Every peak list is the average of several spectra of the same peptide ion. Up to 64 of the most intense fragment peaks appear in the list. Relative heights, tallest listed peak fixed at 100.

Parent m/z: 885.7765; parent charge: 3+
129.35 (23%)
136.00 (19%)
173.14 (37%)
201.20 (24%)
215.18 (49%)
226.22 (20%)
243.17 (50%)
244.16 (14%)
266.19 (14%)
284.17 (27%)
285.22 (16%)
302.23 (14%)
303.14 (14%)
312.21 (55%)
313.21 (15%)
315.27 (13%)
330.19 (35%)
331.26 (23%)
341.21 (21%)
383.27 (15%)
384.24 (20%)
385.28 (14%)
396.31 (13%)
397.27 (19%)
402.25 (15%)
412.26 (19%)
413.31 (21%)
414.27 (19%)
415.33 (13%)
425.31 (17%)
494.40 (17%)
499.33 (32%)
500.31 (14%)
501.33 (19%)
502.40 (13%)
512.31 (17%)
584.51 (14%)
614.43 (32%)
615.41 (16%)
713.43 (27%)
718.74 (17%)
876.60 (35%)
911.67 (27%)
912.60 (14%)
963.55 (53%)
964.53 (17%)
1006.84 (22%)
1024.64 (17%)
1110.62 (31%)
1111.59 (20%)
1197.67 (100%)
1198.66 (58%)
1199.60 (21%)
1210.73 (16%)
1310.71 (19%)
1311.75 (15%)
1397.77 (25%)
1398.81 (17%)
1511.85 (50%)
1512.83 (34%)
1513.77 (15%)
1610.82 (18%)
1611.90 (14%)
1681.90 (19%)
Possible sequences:
* LESITVSSGVAVN(deam)SISFSYVDSAGHK | 99%
Explained intensity: 53%
Cleavages seen: 14 of 25
Explained peaks: a2 = 215.18, b2 = 243.17, y2-H2O = 266.19, y2 = 284.17, a3 = 302.23, b3-H2O = 312.21, b3 = 330.19, y3 = 341.21, y4 = 412.26, b4-H2O = 425.31, y5 = 499.33, y5 isotope = 500.31, y6 = 614.43, y6 isotope = 615.41, y7 = 713.43, y8 = 876.60, y9 = 963.55, y9 isotope = 964.53, y10 = 1110.62, y10 isotope = 1111.59, y11 = 1197.67, y11 isotope = 1198.66, y12 = 1310.71, y12 isotope = 1311.75, y13 = 1397.77, y13 isotope = 1398.81

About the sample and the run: The sample is from Zea mays. Precursor fragmentation: HCD. Fragments were measured at unit resolution, so match them within 0.5 m/z.